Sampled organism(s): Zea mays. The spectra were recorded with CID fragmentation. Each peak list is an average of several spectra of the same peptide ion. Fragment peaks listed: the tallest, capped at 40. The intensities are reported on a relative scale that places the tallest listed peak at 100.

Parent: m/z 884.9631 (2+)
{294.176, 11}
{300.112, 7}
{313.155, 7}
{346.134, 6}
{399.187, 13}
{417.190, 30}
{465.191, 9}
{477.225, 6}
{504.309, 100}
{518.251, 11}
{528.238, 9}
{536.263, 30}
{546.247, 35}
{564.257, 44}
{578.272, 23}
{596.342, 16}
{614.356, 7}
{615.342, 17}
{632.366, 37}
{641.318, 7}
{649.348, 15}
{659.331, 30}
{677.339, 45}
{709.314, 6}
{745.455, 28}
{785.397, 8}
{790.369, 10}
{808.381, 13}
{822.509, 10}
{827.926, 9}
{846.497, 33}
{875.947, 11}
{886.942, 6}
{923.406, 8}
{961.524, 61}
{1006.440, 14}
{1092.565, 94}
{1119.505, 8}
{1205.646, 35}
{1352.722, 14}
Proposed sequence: VTESFIMDTIQPIFK (almost certain)
Modifications: none | Monoisotopic mass: 1767.9117 Da | Matched intensity: 85% | Residues the ladder does not order: V1-S4, P12-I13, F14-K15
Interpreted peaks: y2 = 294.176; y4 = 504.309; y5 = 632.366; y6 = 745.455; y7 = 846.497; y8 = 961.524; y9 = 1092.565; y10 = 1205.646; y11 = 1352.722; b4 = 417.190; b5 = 564.257; b6 = 677.339; b7 = 808.381; b8 = 923.406; y5-NH3 = 615.342; b4-H2O = 399.187; b5-H2O = 546.247; b6-H2O = 659.331; b7-H2O = 790.369; b9-H2O = 1006.440; b10-H2O = 1119.505; a5 = 536.263; a6 = 649.348; precursor-H2O²⁺ = 875.947; internal TESF = 465.191; internal ESFI = 477.225